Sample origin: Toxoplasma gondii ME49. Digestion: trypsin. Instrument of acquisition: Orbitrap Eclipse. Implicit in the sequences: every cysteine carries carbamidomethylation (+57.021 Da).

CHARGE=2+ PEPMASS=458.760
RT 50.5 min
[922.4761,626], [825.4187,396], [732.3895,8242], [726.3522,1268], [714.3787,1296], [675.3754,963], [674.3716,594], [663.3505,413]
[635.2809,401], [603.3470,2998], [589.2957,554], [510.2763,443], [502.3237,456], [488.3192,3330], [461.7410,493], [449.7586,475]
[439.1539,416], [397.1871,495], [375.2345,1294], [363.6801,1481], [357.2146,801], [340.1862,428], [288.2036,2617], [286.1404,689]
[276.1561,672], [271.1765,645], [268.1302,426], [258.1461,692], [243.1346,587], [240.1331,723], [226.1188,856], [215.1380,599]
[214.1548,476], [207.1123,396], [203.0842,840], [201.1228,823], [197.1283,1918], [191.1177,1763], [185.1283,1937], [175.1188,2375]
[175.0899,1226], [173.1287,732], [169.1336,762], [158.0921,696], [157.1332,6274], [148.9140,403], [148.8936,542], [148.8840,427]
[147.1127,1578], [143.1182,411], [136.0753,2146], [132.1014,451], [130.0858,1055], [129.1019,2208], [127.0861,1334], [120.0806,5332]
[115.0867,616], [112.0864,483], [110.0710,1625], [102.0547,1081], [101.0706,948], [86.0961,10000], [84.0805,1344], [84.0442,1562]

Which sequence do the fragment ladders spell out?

The precursor ion (m/z 458.760, charge 2+) has a neutral mass of 915.505 Da.

y series, reading in from the C-terminus, initial value water plus a proton (19.018):
y1 175.1188: +156.1010 = R
y2 288.2036: +113.0848 = L/I
y3 375.2345: +87.0309 = S
y4 488.3192: +113.0847 = L/I
y5 603.3470: +115.0278 = D
y6 732.3895: +129.0425 = E
MH+ - last y ion: 184.12 = a mass that would fit A + L/I

So far the sequence reads <gap 184.12>EDLSLR, with masses in place of the unread parts. L is written for L/I.

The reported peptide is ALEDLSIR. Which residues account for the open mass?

AL accounts for the 184.12 gap (calc. 184.121).
Whole peptide: calculated 915.503 Da, measured 915.505.

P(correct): 0.99
Explained peaks:
immonium L/I	86.0961
y6	732.3895
a2	157.1332
y4	488.3192
y5	603.3470
y2	288.2036
y1	175.1188
b2	185.1283
immonium E-18	84.0442
y6-18	714.3787
y3	375.2345
immonium E	102.0547
internal LS	201.1228
internal LS-28	173.1287
y1-17	158.0921
y2-17	271.1765
internal LE-28	215.1380
internal LE	243.1346
immonium R-17	112.0864